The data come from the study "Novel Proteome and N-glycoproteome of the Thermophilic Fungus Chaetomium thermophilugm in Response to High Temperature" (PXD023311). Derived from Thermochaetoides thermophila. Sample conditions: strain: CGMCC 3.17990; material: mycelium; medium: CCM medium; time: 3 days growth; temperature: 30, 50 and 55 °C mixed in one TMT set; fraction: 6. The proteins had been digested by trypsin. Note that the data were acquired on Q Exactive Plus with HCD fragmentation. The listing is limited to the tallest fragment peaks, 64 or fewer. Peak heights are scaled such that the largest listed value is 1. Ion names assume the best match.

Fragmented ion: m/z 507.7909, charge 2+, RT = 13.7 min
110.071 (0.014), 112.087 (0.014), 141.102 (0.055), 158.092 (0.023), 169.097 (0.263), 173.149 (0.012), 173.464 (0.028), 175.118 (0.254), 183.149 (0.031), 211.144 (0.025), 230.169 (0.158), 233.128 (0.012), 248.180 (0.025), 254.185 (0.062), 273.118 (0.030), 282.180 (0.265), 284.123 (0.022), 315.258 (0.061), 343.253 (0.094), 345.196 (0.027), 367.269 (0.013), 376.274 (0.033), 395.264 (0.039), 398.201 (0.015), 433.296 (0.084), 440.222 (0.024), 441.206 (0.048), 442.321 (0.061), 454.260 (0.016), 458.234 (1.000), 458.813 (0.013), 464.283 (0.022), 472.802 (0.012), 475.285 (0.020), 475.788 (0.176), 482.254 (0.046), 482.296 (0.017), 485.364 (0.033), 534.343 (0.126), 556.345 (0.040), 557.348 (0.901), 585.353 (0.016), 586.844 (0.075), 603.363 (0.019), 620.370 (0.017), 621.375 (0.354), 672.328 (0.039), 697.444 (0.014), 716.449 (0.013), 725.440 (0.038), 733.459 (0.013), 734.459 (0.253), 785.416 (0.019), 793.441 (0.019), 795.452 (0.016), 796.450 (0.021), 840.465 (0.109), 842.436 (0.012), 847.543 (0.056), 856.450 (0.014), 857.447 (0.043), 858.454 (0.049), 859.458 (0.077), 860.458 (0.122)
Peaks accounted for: y1 +R 175.118, y4 +PAD 458.234, y6 +VD 672.328, b1 +(tmt)-I 343.253, b2 +V 442.321, b3 +D 557.348, b5 +PA 725.440, b6 +D 840.465, y1-NH3 158.092, y2-NH3 273.118, y4-H2O 440.222, y4-NH3 441.206, a1 315.258, a5 697.444, int PA-CO 141.102, int PA 169.097, int DPA 284.123, immonium R-NH3 112.087, cleaved tag 230.169
Potential peptides:
1) (tmt)-IVDPADR: near certain
Modifications: a TMT 6/10/11-plex tag on the N-terminus; Elemental formula: C41[13C]4H76N11[15N]O14; Monoisotopic mass: 1013.5708 Da; Intensity explained: 57%; Bonds covered: 5 of 6; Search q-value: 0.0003; Protein match: Long-chain fatty-acid-CoA ligase-like protein (CTHT_0014850, G0S1U5); Observed mass: 1013.567 Da; Residues the ladder does not order: P4-A5